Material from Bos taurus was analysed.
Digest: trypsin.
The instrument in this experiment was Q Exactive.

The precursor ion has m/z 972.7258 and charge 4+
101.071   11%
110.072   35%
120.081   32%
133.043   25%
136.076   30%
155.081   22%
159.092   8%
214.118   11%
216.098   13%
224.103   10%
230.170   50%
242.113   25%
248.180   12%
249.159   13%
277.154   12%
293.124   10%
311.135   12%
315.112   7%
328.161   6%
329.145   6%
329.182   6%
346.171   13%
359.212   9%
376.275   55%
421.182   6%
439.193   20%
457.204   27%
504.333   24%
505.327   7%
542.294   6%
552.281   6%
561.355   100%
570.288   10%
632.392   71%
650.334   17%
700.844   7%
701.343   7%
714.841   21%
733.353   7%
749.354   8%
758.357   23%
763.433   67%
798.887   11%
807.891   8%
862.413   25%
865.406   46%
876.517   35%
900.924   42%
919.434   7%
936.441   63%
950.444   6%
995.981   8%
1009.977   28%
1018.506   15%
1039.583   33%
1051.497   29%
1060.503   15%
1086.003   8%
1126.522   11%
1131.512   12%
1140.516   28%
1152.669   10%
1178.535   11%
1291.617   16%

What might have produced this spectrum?
1) [+229.1629]-EFGSPDGVC[+57.0215]LHSVDAAFTC[+57.0215]PGSSQLYIMAGQK[+229.1629] [99%]

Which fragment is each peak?
y(1) at 376.275, y(2) at 504.333, y(3) at 561.355, y(4) at 632.392, y(5) at 763.433, y(6) at 876.517, y(7) at 1039.583, y(8) at 1152.669, b(1) at 359.212, b(4) at 650.334, b(6) at 862.413, b(7) at 919.434, b(8) at 1018.506, b(9) at 1178.535, b(10) at 1291.617, b(11)++ at 714.841, b(12)++ at 758.357, b(13)++ at 807.891, b(14)++ at 865.406, b(15)++ at 900.924, b(16)++ at 936.441, b(17)++ at 1009.977, b(18)++ at 1060.503, b(19)++ at 1140.516, b(12)-H2O++ at 749.354, b(13)-H2O++ at 798.887, b(18)-H2O++ at 1051.497, b(19)-H2O++ at 1131.512, internal PG at 155.081, internal SQ at 216.098, internal GSP-H2O at 224.103, internal GSP at 242.113, internal LY-CO at 249.159, internal LY at 277.154, internal C[+57.0215]PG at 315.112, internal PGSS at 329.145, internal SQL at 329.182, internal HSVD at 439.193, internal PGSSQ at 457.204, internal PGSSQL at 570.288, imm Q at 101.071, imm H at 110.072, imm F at 120.081, imm C(cam) at 133.043, imm Y at 136.076, intact tag at 230.170

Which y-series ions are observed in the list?
y1, y2, y3, y4, y5, y6, y7 and y8.

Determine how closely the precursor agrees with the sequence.
Computed m/z 972.7256, giving +0.2 ppm error.

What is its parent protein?
Hemopexin (HPX, Q3SZV7), residues 341 to 372.